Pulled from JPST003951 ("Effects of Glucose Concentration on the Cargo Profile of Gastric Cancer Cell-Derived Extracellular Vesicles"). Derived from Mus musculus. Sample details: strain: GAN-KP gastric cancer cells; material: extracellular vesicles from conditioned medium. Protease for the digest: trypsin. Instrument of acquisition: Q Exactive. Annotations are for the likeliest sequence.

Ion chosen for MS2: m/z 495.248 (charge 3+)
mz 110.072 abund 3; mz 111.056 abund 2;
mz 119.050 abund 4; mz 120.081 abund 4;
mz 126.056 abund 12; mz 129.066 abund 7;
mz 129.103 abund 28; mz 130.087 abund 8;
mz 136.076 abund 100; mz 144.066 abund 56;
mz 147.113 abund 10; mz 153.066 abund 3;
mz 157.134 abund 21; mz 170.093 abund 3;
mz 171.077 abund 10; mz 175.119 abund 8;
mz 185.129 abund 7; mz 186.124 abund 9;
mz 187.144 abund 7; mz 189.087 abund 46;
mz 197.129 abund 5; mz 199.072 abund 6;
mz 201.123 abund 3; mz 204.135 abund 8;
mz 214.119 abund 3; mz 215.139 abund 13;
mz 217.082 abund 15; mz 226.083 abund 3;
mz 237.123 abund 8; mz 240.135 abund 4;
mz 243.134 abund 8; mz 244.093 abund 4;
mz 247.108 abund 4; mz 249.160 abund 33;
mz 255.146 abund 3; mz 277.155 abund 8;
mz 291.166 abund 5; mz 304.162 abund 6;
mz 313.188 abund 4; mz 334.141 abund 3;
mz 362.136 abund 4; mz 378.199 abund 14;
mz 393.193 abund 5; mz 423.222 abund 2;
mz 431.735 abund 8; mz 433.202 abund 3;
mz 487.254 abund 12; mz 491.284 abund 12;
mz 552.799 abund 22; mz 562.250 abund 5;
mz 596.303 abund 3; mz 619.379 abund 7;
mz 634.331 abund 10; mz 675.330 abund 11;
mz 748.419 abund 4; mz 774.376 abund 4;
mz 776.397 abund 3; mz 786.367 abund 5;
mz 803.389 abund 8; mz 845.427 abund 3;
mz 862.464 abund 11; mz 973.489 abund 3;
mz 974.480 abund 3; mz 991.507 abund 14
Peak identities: 147.113 = y1+, 204.135 = y2+, 291.166 = y3+, 378.199 = y4+, 491.284 = y5+, 619.379 = y6+, 748.419 = y7+, 862.464 = y8+, 431.735 = y8++, 991.507 = y9+, 552.799 = y10++, 634.331 = y11++, 217.082 = b2+, 129.103 = y1-H2O+, 130.087 = y1-NH3+, 186.124 = y2-H2O+, 423.222 = y8-NH3++, 973.489 = y9-H2O+, 974.480 = y9-NH3+, 487.254 = y9-H2O++, 199.072 = b2-H2O+, 362.136 = b3-H2O+, 189.087 = a2+, 201.123 = internal LS, 215.139 = internal LE-CO, 226.083 = internal EN-H2O, 243.134 = internal LE, 244.093 = internal EN, 249.160 = internal YL-CO, 277.155 = internal YL, 136.076 = imm Y
Assignment: DTYLENEKLSSGK
Confidence in the match: very high
Calculated mass: 1482.7202 Da
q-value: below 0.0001
Protein: Dolichyl-diphosphooligosaccharide--protein glycosyltransferase subunit 1 (Rpn1, Q91YQ5)
Taxon: Mus musculus
Residues whose order the peaks leave open: D1-T2